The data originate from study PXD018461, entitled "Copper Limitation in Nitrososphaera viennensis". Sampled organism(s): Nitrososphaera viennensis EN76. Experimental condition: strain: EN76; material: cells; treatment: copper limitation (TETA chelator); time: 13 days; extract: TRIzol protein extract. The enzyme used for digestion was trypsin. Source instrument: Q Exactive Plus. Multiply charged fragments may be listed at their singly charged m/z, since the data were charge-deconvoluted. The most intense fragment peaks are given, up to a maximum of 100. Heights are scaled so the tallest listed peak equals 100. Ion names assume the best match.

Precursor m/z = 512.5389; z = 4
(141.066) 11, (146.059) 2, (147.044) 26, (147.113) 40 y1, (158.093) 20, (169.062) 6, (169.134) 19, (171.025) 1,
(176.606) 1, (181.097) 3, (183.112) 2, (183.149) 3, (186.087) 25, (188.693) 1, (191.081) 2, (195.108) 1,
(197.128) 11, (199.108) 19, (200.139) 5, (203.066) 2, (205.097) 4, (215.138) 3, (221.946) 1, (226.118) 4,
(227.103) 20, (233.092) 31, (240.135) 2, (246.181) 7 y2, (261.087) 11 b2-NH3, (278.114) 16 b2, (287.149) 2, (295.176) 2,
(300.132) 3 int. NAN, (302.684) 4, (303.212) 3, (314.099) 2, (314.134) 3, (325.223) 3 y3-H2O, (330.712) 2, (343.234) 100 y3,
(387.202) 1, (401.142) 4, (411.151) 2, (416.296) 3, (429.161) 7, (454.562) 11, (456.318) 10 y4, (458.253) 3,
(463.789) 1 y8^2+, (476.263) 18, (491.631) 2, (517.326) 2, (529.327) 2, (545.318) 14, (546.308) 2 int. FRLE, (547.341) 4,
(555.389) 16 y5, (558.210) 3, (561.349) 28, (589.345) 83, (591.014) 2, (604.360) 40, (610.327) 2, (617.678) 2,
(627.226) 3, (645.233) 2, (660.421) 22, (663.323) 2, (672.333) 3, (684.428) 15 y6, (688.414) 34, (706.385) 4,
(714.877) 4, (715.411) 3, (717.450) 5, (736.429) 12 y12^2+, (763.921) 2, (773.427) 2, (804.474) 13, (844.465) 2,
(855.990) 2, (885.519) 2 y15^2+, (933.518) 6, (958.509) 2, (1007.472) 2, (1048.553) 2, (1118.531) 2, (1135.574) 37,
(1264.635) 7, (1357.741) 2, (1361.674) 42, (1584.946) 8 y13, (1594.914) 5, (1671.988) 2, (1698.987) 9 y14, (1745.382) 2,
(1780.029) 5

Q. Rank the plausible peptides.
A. YNANIFRLENKEVIPVK, firm

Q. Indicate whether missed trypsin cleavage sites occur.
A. 2, after R7 and K11.